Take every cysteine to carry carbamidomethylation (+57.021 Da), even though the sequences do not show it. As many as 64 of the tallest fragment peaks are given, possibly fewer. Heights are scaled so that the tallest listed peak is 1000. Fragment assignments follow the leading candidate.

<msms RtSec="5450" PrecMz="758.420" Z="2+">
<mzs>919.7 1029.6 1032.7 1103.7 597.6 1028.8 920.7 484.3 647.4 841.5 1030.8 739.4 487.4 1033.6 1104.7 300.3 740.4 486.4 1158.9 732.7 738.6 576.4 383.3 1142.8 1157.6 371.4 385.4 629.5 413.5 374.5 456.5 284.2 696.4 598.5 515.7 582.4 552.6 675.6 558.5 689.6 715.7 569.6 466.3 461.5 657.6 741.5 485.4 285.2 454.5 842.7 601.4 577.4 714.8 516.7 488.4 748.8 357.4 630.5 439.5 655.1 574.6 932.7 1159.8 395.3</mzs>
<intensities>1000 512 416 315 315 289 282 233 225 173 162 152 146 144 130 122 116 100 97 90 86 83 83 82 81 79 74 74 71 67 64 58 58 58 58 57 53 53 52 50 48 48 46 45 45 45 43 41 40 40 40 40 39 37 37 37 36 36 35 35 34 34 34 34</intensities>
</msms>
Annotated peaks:
m/z 300.3: b3
m/z 357.4: y4-NH3
m/z 385.4: a4
m/z 395.3: b4-H2O
m/z 413.5: b4
m/z 466.3: b5-H2O
m/z 484.3: b5
m/z 485.4: b5 isotope
m/z 569.6: a6
m/z 597.6: b6
m/z 598.5: b6 isotope
m/z 739.4: y7-NH3
m/z 919.7: y8
m/z 920.7: y8 isotope
m/z 1032.7: y9
m/z 1033.6: y9 isotope
m/z 1103.7: y10
m/z 1104.7: y10 isotope
m/z 1142.8: b10
Best hit: IADIALYPWVAGAR (60%)

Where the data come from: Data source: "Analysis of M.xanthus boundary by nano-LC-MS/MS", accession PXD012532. In terms of species, the sample is from Myxococcus xanthus DK 1622. Sample conditions: strain: DK1622; material: colony cells from interaction zone; medium: CTT agar (1.5%); pairing: wild type with wild type (non-boundary); genotype: wild type. Cleaved with trypsin. Mass spectrometer: LTQ Orbitrap Velos. Fragmentation method: CID. Expect fragment mass errors of up to 0.5 m/z.